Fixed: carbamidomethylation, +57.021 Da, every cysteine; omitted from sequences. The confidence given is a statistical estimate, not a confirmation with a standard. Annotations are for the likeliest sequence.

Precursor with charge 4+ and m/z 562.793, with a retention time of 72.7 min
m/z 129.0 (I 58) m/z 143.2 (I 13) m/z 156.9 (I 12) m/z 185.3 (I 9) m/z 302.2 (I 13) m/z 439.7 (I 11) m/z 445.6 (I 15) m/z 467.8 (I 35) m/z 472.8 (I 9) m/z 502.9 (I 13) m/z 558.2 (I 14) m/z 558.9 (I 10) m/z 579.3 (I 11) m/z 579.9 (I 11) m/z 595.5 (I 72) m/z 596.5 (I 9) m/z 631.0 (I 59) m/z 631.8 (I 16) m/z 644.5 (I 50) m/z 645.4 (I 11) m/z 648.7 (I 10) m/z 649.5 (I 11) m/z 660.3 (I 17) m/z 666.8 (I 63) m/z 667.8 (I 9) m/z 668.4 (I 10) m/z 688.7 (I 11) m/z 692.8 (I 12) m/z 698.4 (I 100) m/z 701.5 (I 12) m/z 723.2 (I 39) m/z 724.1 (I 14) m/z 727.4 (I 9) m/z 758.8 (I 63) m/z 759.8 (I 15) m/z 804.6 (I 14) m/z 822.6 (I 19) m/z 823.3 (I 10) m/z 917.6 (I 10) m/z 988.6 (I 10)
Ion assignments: 129.0 -> a2, 156.9 -> b2, 502.9 -> y9++ or y4, 558.9 -> b12++, 595.5 -> y11++, 631.0 -> y12++, 666.8 -> y13++, 723.2 -> y14++, 758.8 -> y15++, 822.6 -> y16++
Candidate: GVDDAFKAIAAGQAPFVSRGDR - 90%
PTMs: none
Calculated mass: 2247.1396 Da
Bond coverage: 8 of 21
Precursor neutral mass: 2247.143 Da
Residues whose order the peaks leave open: G1-V2, D3-F6, Q13-R22

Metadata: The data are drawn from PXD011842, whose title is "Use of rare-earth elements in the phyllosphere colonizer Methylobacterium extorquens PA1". Origin (species): Methylorubrum extorquens PA1. Conditions of this sample: strain: PA1; material: bacterial cells. Peptides were produced with trypsin as the protease. The fragmentation method was HCD, and the measurements were made on Orbitrap Fusion. The fragment scans are low resolution (about ±0.5 m/z).